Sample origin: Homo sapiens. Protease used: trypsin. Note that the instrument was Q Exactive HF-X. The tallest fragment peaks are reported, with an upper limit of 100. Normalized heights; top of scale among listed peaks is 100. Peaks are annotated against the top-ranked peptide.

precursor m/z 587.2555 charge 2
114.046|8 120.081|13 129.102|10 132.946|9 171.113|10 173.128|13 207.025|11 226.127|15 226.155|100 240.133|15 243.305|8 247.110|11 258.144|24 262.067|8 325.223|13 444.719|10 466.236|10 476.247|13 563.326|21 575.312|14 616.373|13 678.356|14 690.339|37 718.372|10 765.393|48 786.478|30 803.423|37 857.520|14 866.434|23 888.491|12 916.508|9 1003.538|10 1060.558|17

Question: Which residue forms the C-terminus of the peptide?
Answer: Arginine, R.

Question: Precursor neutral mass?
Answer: Applying (m/z − 1.00728) × 2 yields 1172.496 Da.

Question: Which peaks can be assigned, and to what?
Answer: y4 (563.33) | y5 (678.36) | y6 (765.39) | y7 (866.43) | b2 (207.03) | Imm-F (120.08)

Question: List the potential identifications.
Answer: C(mmts)GTTSDQFLR (confidence 99%)

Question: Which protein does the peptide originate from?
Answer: 26S proteasome non-ATPase regulatory subunit 1 (PSMD1, Q99460), residues 378 to 387.

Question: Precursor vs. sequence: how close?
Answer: With a calculated m/z of 587.2550, the error comes to +0.9 ppm.

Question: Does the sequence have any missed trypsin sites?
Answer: Missed sites: 0.

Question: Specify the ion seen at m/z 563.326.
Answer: The ion at m/z 563.326 is y4, corresponding to the last 4 residues (QFLR), charge 1+.